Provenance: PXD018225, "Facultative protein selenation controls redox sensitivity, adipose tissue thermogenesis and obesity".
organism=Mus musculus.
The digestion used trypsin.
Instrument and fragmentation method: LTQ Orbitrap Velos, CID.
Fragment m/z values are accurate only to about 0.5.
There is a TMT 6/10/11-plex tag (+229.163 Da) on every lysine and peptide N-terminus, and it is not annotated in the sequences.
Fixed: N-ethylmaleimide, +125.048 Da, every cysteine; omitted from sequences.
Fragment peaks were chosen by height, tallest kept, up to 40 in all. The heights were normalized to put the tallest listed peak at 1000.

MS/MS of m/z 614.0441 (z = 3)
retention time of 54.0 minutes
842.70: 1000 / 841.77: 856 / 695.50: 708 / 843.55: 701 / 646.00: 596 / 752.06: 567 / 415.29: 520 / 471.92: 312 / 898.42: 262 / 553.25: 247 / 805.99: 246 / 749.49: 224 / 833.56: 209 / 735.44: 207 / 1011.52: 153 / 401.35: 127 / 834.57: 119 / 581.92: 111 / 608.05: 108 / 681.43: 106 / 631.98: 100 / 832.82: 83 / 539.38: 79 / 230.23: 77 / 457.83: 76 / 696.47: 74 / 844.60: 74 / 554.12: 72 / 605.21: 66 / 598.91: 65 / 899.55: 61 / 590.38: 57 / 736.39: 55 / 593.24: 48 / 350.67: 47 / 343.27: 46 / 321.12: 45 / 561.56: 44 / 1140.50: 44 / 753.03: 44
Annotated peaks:
mz,ion
735.44,y6
898.42,y7 +Y
1011.52,y8 +L
1140.50,y9 +E
749.49,y10 2+ +K
343.27,b1 +L
350.67,b2 2+ +K
415.29,b3 2+ +E
471.92,b4 2+ +L
553.25,b5 2+ +Y
581.92,b6 2+ +G
646.00,b7 2+ +Q
695.50,b8 2+ +V
752.06,b9 2+ +L
833.56,b10 2+ +Y
321.12,y2-NH3
608.05,prec-H2O 3+
736.39,y6 13C
899.55,y7 13C
Interpretation: LKELYGQVLYR
Confidence: 99%
Competing matches: none
Mods: only the fixed ones
Elemental formula: C81[13C]8H144N18[15N]2O21
Calculated mass: 1839.1024 Da
Bond coverage: 10 of 10
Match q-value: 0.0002
Protein: Signal recognition particle subunit SRP72 (Srp72, F8VQC1)
Location: 111-121
Organism: Mus musculus
Measured neutral mass: 1839.110 Da